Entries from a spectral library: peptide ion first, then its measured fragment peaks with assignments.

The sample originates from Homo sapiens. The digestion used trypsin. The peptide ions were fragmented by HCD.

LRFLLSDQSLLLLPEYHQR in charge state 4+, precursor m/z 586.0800
101.0712 161 Q immonium; 102.0553 162 E immonium; 110.0716 323 H immonium; 120.0809 500 F immonium;
124.0393 72; 129.0657 72; 129.1023 516; 130.0507 54;
130.0652 121; 130.0865 116; 136.0756 284 Y immonium; 143.1180 158;
147.1126 188; 158.0928 73 y1-NH3; 159.0910 161; 173.1284 173 LS-CO internal;
175.1191 275 y1; 183.1124 203 LS-H2O internal; 183.1487 62; 185.1648 67;
187.1442 42; 197.1288 85; 199.1076 121 PE-CO internal; 199.1806 435 LL-CO internal;
201.1232 229 LS internal; 203.0663 98 SD internal; 213.0866 72; 226.1180 66;
227.1027 103 PE internal; 227.1754 403 LL internal; 229.1183 90; 233.1648 129 FL-CO internal;
241.0817 90; 251.6792 67; 253.1658 128 b2-NH3; 259.0927 96;
261.1603 73 FL internal; 263.0842 88; 270.1912 94 b2; 288.2033 111;
314.2071 146 LLS internal; 331.2328 82; 415.2004 667 y6^2; 417.2591 74 b3;
440.2368 155 y3; 444.3165 57; 471.7438 110 y7^2; 502.3473 68 a4;
530.3461 237 b4; 603.3005 275 y4; 615.4325 95 a5; 643.4275 172 b5;
660.3499 123; 712.4472 75 b6-H2O; 730.4655 66 b6; 732.3367 140 y5;
812.3635 68 y6-NH3; 829.3928 1000 y6; 845.4909 274 b7; 846.4788 116;
942.4769 207 y7; 1042.5659 92 b9-H2O; 1055.5612 74 y8; 1060.5718 82 b9
Confidence: confident

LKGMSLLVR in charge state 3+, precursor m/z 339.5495
122.0820 17; 129.1028 88; 142.0979 28; 158.0928 35 y1-NH3;
173.1291 38; 175.1195 294 y1; 177.6289 22; 181.0838 43;
185.1654 61 LV-CO internal; 189.0704 17 GM internal; 191.6266 27; 194.1400 53 y3^2;
198.6345 25; 199.1812 18; 201.6312 31; 211.6608 47;
212.1401 27; 213.1610 34 LV internal; 221.1463 24; 241.1664 25;
242.1887 24 b2; 255.1763 26; 257.1612 79 y2-NH3; 258.0914 19 GMS-H2O internal;
258.6525 18; 269.1610 18; 270.1743 21; 274.1881 624 y2;
276.1014 28 GMS internal; 279.1781 31; 283.1404 20; 292.6840 52;
293.1815 32; 294.1813 21; 301.6895 47; 322.1654 52;
345.1599 29; 351.2039 55 y6-NH3^2; 352.2399 29; 354.2509 18;
368.2310 18; 370.2456 34 y3-NH3; 371.1763 28; 386.1857 43;
387.2724 1000 y3; 403.2131 17; 404.1973 43 KGMS internal; 414.1796 47;
432.1921 102; 441.2840 19; 452.2771 29 y8^2; 464.2875 37;
482.2426 29; 489.2881 21 a5; 498.3134 39; 499.2674 65 b5-H2O;
500.3569 110 y4; 517.2816 137 b5; 527.2667 20; 545.2749 27;
587.3898 92 y5; 612.3580 24 b6-H2O; 630.3673 92 b6; 775.4556 21 y7
Confidence: confident

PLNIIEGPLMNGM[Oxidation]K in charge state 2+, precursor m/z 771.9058
119.5039 19; 120.0807 66; 129.1022 39 y1-H2O; 147.1124 28 y1;
154.3141 19; 175.1196 39; 183.1491 354 a2; 200.1392 197 LN-CO internal;
203.1179 44; 211.1439 283 b2; 228.1339 149 LN internal; 233.1656 43;
243.1341 23 IE internal; 247.0353 24; 248.0863 30; 251.1211 55;
261.1598 60; 279.1157 33; 284.0095 25; 294.9501 49;
295.0121 34; 297.1925 35 a3; 305.9904 39; 313.0250 68;
325.1864 1000 b3; 340.1889 33; 341.2181 68 LNI internal; 351.1684 35 y3;
352.9212 33; 390.2026 37; 402.8120 27; 404.1500 53;
410.2755 398 a4; 438.2700 539 b4; 465.2104 37 y4; 523.3623 52 a5;
534.3349 42 b5-NH3; 551.3542 124 b5; 596.2512 58 y5; 680.3979 49 b6;
731.8918 36; 737.4047 53; 742.3928 62 y7-CH4SO; 743.3796 46;
749.3873 44; 799.4174 234 y8-CH4SO; 806.3916 55 y7; 863.4080 464 y8;
865.4100 43; 896.7557 45; 910.4442 50; 928.4507 288 y9-CH4SO;
957.5569 44; 974.4374 56 y9-H2O; 992.4575 472 y9; 1041.5433 205 y10-CH4SO;
1091.5555 48; 1105.5359 473 y10; 1124.5521 55; 1154.6208 51 y11-CH4SO;
1218.6389 70; 1220.6163 42; 1268.6603 44 y12-CH4SO; 1332.6697 126 y12
Confidence: confident

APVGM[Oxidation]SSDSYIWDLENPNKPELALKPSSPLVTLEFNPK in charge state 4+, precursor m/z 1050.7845
129.1022 495 y1-H2O; 141.1023 145 a2; 159.0915 153 W immonium; 167.0817 72;
169.0970 174 b2; 212.1024 89 NP internal; 226.1549 92 y2-H2O; 227.1025 83 PE internal;
242.1865 84 LK internal; 244.1653 238 y2; 254.1130 59; 268.1649 58 b3;
280.1651 56; 285.0865 89; 302.1135 113 WD internal; 323.1707 65;
340.1942 178; 341.1811 84 y3-NH3; 358.2077 69 y3; 411.2214 95 PELA internal;
415.1976 91 IWD internal; 472.2223 67 b5; 496.3116 54; 505.2785 187 y4;
524.3051 104 PELAL internal; 581.3306 66 PSSPLV internal; 634.3154 84 y5; 652.4030 147 PELALK internal;
679.3792 82 PNKPEL internal; 690.2779 79; 714.8895 130 y13^2; 747.4070 83 y6;
750.4153 167; 761.3129 59 b8; 778.9332 107 y14^2; 848.4590 194 y7;
863.4956 234; 924.5115 55; 947.5243 128 y8; 977.5425 114;
991.5903 119; 1011.4062 132 b10; 1033.5284 104; 1033.7780 58;
1035.2827 105; 1040.5739 76 y19^2; 1041.0824 146 y19^2 M+1; 1042.1052 72;
1105.6412 73; 1124.4950 260 b11; 1157.6534 316 y10; 1185.6259 75 y31^3;
1186.6110 63; 1210.1868 101 y22^2; 1244.6785 133 y11; 1245.6986 66;
1267.7007 64; 1331.7146 133 y12; 1425.5917 78 b13; 1428.7754 1000 y13;
1538.7865 56; 1539.3096 77; 1556.8623 58 y14; 1557.8690 64 y14 M+1
Confidence: confident

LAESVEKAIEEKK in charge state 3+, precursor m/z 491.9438
101.0717 46; 102.0555 122 E immonium; 110.0717 129; 115.0872 56;
120.0811 146; 127.0869 81; 129.0656 43; 129.1024 1000 y1-H2O;
130.0865 192 y1-NH3; 136.0759 350; 147.1128 207 y1; 155.0816 112;
157.1337 411 a2; 158.0928 48; 159.1128 112; 173.0920 87;
173.1286 42; 175.1192 261; 185.1287 197 b2; 187.1441 75;
197.1285 61; 199.0715 58; 199.1805 42; 201.0871 82;
201.1239 48; 207.1129 92; 212.1034 112; 215.1396 45;
240.1341 226; 258.1444 55 y4-H2O^2; 270.1088 59 AES-H2O internal; 275.2079 114 y2;
288.1187 57 AES internal; 297.1915 75; 338.1826 71; 360.2357 50;
369.1760 59; 371.7141 113; 386.2399 43 y3-H2O; 459.3067 47;
462.2658 45 b9-H2O^2; 475.2625 245; 515.2811 70 y4-H2O; 533.3007 159 y4;
571.3151 51; 573.3189 50; 580.8259 64 y10^2; 588.3459 70;
591.3182 45; 626.3176 42; 636.8456 45 y11-NH3^2; 641.8608 61;
645.3663 225; 646.3805 111 y5; 680.8740 45 y12^2; 681.3752 59 y12^2 M+1;
717.4129 124 y6; 742.4224 69; 747.4364 74; 799.4409 187;
828.4466 42 b8; 845.5081 82 y7; 870.4805 152; 974.5594 84 y8
Confidence: confident

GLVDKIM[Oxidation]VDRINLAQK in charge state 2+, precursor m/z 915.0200
101.0716 134 Q immonium; 110.0716 244; 115.0872 54; 116.0708 54;
120.0811 293; 126.0549 52; 129.0660 58; 129.1024 1000 y1-H2O;
130.0864 176 y1-NH3; 136.0759 300; 138.0548 204; 143.1178 325 a2;
147.1130 247 y1; 155.0815 116; 167.0816 41; 168.0659 64;
169.0970 43; 169.1335 46; 171.0768 62; 171.1130 226 b2;
175.1191 234; 183.1132 56; 185.0923 47; 185.1651 98;
187.1086 44; 197.1286 47; 197.1655 42; 199.1080 43;
201.1237 98; 202.0835 41; 204.0876 42; 215.1404 41;
225.1597 44; 226.1192 296; 228.1341 117; 239.1504 49;
240.1344 135; 244.1293 242; 257.1611 144 y2-H2O; 258.1441 244 y2-NH3;
270.1809 122 b3; 275.1707 94 y2; 346.2104 131 y3; 385.2077 112 b4;
513.3063 53 b5; 598.3876 48; 608.3760 106 b6-H2O; 626.3889 229 b6;
690.9172 60; 707.3221 49; 820.4007 41; 832.4273 45;
842.5127 151 y7; 883.0215 173 p-CH4SO^2; 905.4547 55; 958.5592 44;
1011.5517 50; 1056.6056 49 y9; 1122.6420 60; 1139.6548 304 y10-CH4SO;
1140.6404 154; 1252.7310 187 y11-CH4SO; 1316.7418 44 y11; 1495.8954 47
Confidence: confident